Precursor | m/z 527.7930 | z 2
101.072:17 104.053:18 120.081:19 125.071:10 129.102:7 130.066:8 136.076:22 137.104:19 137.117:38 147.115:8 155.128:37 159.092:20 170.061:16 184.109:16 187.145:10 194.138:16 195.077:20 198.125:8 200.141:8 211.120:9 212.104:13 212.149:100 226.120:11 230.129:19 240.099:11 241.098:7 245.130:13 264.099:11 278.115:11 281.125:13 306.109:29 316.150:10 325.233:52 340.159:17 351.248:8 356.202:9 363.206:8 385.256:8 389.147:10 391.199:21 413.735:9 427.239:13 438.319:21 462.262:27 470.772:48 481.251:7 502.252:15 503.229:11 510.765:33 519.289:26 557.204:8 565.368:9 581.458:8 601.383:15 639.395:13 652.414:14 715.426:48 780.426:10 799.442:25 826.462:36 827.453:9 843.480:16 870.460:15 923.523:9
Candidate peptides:
1. NPQNYLLGK(+8): confident, 99%
Calculated mass: 1053.5698 Da | Precursor mass error: +1.5 ppm | Cleavages seen: 8 of 8 | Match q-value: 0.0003 | Observed mass: 1053.571 Da
Annotation: y2 at 212.149; y3 at 325.233; y8++ at 470.772; y6 at 715.426; y1-H2O at 137.117; y1 at 155.128; y7-NH3 at 826.462; y8-NH3++ at 462.262; immonium Y at 136.076; y4 at 438.319; int(NYL) at 391.199; b2-NH3 at 195.077; immonium Q at 101.072; b3 at 340.159; a2 at 184.109; y2-H2O at 194.138; y7 at 843.480; y5 at 601.383; b2 at 212.104; int(PQNY) at 503.229; int(PQ) at 226.120; int(NY) at 278.115; y7-NH3++ at 413.735; int(PQ-CO) at 198.125

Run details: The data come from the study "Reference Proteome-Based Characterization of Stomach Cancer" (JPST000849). Organism(s): Homo sapiens. Quantitative proteomic characterization of stomach (gastric) cancer cell lines using a SILAC-labelled reference proteome as an internal standard. Several gastric cancer cell lines (SNU-1, SNU-5, SNU-16, MKN-45, MKN-74) were analysed with replicates and peptide fractionation. Conditions of this sample: strain: MKN-74; material: cells; health: stomach cancer; fraction: fraction 7. The digesting enzyme was trypsin. The mass spectrometer used was Q Exactive, with HCD as the fragmentation method.